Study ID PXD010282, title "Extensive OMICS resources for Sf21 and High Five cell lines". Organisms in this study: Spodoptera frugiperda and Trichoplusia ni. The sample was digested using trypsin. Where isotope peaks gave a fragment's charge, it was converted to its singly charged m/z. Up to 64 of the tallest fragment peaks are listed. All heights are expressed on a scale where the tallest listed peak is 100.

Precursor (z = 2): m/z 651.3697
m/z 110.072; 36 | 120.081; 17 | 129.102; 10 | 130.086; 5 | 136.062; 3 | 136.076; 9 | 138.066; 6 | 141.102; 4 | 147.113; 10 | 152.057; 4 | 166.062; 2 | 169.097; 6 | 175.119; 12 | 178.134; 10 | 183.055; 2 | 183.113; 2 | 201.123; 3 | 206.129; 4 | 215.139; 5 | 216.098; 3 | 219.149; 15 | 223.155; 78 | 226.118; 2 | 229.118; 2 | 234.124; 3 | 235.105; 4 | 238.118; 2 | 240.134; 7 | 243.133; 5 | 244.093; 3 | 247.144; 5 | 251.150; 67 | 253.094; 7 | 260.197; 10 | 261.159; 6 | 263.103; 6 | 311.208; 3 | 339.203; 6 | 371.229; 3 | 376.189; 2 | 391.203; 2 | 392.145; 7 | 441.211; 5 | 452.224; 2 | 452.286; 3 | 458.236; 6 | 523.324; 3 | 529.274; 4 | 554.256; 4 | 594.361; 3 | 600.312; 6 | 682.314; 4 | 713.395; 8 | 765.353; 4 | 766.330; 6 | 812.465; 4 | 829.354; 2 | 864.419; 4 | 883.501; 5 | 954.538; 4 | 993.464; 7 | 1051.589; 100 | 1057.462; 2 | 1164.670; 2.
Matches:
1. HLPAAVLAAPGER: 99%
Modified residues: none
Elemental formula: C58H96N18O16
Calculated monoisotopic mass: 1300.7252 Da
Bond coverage: 10 of 12
Measured neutral mass: 1300.725 Da
Residues whose order the peaks leave open: P10-E12
Peak annotations:
110.072	imm H
141.102	int. PA-CO
169.097	int. PA
175.119	y1+
223.155	a2+
226.118	int. APG
240.134	int. PAA
251.150	b2+
339.203	int. PAAV
441.211	y4-NH3+
452.286	int. PAAVL
458.236	y4+
523.324	int. PAAVLA
529.274	y5+
600.312	y6+
713.395	y7+
812.465	y8+
883.501	y9+
954.538	y10+
1051.589	y11+
1164.670	y12+